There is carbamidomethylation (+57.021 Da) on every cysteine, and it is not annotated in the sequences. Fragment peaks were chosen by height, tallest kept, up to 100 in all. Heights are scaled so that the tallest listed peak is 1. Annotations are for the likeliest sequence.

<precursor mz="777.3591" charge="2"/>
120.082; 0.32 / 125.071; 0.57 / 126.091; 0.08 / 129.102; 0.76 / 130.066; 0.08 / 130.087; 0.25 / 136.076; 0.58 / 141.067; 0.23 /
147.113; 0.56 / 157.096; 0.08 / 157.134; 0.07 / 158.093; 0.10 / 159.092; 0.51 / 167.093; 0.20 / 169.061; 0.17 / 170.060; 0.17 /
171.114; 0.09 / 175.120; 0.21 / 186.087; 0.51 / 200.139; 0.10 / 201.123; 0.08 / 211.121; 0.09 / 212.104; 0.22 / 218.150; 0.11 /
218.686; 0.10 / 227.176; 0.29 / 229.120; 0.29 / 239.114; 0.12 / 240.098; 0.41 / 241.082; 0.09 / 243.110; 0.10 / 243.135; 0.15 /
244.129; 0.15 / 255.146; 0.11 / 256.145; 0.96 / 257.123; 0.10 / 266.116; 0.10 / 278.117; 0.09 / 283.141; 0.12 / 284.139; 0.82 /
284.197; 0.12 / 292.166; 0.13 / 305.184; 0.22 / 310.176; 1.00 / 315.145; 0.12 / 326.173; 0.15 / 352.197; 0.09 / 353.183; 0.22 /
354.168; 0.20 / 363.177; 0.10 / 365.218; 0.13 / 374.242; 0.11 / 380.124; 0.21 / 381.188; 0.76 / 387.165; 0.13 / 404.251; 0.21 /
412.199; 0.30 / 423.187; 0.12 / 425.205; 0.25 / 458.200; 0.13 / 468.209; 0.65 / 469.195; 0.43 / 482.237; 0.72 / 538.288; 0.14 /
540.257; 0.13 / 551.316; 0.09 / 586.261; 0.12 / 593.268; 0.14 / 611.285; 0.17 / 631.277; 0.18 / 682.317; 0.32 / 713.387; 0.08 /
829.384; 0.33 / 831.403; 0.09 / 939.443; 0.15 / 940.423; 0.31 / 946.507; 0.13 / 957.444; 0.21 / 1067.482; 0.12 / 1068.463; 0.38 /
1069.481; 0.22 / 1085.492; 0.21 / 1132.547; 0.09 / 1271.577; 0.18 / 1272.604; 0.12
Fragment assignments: 147.11 is y1, 244.13 is y2, 381.19 is y3, 482.24 is y4, 682.32 is y6, 829.38 is y7, 957.44 is y8, 1085.49 is y9, 1271.58 is y10, 186.09 is b2, 283.14 is b3, 129.10 is y1-H2O, 130.09 is y1-NH3, 363.18 is y3-H2O, 593.27 is y5-H2O, 940.42 is y8-NH3, 1067.48 is y9-H2O, 169.06 is b2-NH3, 266.12 is b3-NH3, 158.09 is a2, 255.15 is a3, 412.20 is int. PWQ, 540.26 is int. PWQQ, 120.08 is imm(F), 159.09 is imm(W)
Candidate: ANPWQQFAETHN(-17.03)K [0.75]; alternatively something unlisted [0.25]

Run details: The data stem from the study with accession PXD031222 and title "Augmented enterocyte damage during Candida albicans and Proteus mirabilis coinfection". The study covers Candida albicans and Proteus mirabilis HI4320. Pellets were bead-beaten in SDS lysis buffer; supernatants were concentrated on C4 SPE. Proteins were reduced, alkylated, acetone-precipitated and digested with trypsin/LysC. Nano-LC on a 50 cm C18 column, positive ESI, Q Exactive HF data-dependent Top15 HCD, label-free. Conditions of this sample: strain: HI4320; medium: KBM cell culture medium; treatment: none (unconditioned medium); time: 5 h. Protease used: trypsin. Measured on Q Exactive HF.